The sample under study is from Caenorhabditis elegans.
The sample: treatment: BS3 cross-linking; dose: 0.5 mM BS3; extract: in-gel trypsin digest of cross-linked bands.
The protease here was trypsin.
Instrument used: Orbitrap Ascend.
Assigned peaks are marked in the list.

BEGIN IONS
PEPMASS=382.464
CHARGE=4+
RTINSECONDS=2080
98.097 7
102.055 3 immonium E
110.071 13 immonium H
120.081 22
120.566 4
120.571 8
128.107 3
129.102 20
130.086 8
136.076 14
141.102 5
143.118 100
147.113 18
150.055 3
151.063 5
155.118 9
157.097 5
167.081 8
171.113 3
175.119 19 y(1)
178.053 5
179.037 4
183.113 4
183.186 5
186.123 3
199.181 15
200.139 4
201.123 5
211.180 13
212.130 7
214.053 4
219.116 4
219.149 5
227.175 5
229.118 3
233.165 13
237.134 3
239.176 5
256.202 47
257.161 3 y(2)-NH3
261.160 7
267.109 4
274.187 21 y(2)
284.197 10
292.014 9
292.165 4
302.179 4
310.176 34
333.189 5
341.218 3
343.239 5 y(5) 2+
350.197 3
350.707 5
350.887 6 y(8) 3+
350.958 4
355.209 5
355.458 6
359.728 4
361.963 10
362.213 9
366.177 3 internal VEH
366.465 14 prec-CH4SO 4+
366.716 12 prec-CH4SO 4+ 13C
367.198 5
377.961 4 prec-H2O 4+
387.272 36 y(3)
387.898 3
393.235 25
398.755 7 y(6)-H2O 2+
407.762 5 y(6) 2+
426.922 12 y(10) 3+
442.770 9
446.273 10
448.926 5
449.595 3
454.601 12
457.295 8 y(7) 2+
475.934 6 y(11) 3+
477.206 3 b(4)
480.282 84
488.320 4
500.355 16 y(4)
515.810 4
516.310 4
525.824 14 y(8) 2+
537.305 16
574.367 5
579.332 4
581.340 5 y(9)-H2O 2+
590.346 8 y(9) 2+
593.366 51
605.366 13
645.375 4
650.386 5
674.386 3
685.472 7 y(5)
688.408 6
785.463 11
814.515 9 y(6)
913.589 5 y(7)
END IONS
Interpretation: TM[+15.9949]VEHVEK[+57.0215]ILVR
P(correct): 0.90
Close rivals: none close
Formula: C66H115N19O20S | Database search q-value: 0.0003 | Species: Caenorhabditis elegans | Measured neutral mass: 1525.827 Da | Residues whose order the peaks leave open: none